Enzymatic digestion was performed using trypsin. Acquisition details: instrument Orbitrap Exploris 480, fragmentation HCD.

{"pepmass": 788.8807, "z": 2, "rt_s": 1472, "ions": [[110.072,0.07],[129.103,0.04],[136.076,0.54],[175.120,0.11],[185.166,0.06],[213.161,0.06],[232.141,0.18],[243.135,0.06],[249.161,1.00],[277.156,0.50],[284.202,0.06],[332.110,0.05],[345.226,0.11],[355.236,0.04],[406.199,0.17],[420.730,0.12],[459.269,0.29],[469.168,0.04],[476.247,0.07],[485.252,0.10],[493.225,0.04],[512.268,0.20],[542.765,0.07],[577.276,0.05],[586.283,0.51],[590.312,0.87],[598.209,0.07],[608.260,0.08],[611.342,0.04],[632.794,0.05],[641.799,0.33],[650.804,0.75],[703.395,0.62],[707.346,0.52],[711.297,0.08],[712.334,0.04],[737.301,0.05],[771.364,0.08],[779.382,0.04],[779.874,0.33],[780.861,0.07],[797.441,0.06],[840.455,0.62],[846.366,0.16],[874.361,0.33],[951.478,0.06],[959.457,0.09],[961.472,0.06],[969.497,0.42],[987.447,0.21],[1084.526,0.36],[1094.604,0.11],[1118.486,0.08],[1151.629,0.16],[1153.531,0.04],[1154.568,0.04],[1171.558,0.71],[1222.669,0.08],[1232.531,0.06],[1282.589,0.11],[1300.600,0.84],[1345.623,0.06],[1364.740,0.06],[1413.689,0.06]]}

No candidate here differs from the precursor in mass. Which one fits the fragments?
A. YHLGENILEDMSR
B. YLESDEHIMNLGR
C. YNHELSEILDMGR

Candidate B, YLESDEHIMNLGR.

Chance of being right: 99%
Explained peaks: 110.072 [imm(H)], 136.076 [imm(Y)], 175.120 [y1], 232.141 [y2], 243.135 [int(LE)], 249.161 [a2], 277.156 [b2], 332.110 [int(ESD)], 345.226 [y3], 406.199 [b3], 420.730 [y7++], 459.269 [y4], 469.168 [int(SDEH)], 476.247 [y8-H2O++], 485.252 [y8++], 542.765 [y9++], 577.276 [y10-H2O++], 586.283 [y10++], 590.312 [y5], 608.260 [b5], 641.799 [y11-H2O++], 650.804 [y11++], 703.395 [y6], 707.346 [y12++], 737.301 [b6], 779.874 [precursor-H2O++], 840.455 [y7], 846.366 [a7], 874.361 [b7], 951.478 [y8-H2O], 959.457 [a8], 969.497 [y8], 987.447 [b8], 1084.526 [y9], 1118.486 [b9], 1171.558 [y10], 1232.531 [b10], 1282.589 [y11-H2O], 1300.600 [y11], 1345.623 [b11], 1413.689 [y12]